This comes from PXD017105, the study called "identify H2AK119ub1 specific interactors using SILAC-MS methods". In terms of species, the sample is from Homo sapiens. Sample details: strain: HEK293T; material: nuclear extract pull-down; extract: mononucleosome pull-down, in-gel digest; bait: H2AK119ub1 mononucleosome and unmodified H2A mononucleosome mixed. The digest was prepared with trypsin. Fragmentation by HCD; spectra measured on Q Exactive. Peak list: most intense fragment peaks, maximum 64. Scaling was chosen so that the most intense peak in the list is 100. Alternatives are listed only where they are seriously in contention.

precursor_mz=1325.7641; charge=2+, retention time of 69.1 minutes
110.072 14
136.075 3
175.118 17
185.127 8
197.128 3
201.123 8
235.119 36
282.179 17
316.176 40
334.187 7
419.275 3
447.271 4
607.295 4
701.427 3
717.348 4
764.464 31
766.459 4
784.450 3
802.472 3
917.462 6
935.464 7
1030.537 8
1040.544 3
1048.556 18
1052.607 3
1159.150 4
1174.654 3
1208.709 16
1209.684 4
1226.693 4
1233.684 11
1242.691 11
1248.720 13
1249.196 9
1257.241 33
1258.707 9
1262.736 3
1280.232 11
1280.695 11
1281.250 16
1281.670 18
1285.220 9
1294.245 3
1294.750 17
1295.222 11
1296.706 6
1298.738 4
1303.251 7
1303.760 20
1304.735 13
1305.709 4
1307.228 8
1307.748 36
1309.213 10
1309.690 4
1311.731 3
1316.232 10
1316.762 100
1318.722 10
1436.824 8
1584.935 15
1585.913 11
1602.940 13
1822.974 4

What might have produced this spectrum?
- HPVLC[Carbamidomethyl]QSLLPILVQHITGPVR[Label:13C(6)15N(4)]PR[Label:13C(6)15N(4)], firm, 99%

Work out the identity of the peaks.
Imm-H: 110.072
y(1): 185.127
int(PV): 197.128
int(SL): 201.123
b(2): 235.119
y(2): 282.179
b(3)-H2O: 316.176
b(3): 334.187
a(4): 419.275
b(4): 447.271
b(5): 607.295
y(6): 701.427
b(6)-H2O: 717.348
y(7): 802.472
b(8)-H2O: 917.462
b(8): 935.464
b(9)-H2O: 1030.537
b(9): 1048.556
y(9): 1052.607
y(21)++: 1208.709
b(22)++: 1233.684
y(22)-NH3++: 1248.720
y(22)++: 1257.241
b(11): 1258.707
y(11)-NH3: 1262.736
prec-H2O++: 1316.762
y(14)-H2O: 1584.935
y(14)-NH3: 1585.913
y(14): 1602.940

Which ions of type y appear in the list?
y1, y2, y6, y7, y9, y14, y21 and y22.

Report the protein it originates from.
Myb-binding protein 1A (MYBBP1A, Q9BQG0), residues 1005 to 1027.